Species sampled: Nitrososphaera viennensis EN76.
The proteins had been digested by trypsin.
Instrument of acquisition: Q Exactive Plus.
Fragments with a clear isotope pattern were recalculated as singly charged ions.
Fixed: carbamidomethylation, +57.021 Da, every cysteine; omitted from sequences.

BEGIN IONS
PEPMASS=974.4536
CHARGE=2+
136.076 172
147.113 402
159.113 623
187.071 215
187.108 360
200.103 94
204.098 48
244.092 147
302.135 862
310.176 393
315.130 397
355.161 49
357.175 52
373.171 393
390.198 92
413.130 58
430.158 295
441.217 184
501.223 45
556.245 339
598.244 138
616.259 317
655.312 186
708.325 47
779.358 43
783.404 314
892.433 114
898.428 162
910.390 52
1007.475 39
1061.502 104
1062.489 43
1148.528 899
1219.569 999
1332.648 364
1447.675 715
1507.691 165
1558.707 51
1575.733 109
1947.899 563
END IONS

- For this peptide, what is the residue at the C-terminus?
  K, that is, lysine.

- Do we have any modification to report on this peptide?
  None to report.

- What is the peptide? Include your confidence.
  SVDAQDLASYDKVDMYK
Reliability: 99%

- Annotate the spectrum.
  147.113 (y1) | 310.176 (y2) | 441.217 (y3) | 556.245 (y4) | 655.312 (y5) | 783.404 (y6) | 898.428 (y7) | 1061.502 (y8) | 1148.528 (y9) | 1219.569 (y10) | 1332.648 (y11) | 1447.675 (y12) | 1575.733 (y13) | 187.108 (b2) | 302.135 (b3) | 373.171 (b4) | 616.259 (b6) | 1507.691 (b14) | 1558.707 (y13-NH3) | 355.161 (b4-H2O) | 598.244 (b6-H2O) | 159.113 (a2) | 1947.899 (precursor) | 187.071 (int. DA) | 200.103 (int. AQ) | 244.092 (int. QD) | 315.130 (int. DAQ) | 357.175 (int. QDL) | 430.158 (int. DAQD) | 136.076 (Imm-Y)

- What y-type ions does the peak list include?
  y1, y2, y3, y4, y5, y6, y7, y8, y9, y10, y11, y12 and y13.

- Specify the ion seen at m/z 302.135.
  Assignment for m/z 302.135: b3, i.e. the first 3 residues (SVD), charge 1+.

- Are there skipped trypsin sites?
  1, on the C-terminal side of K12.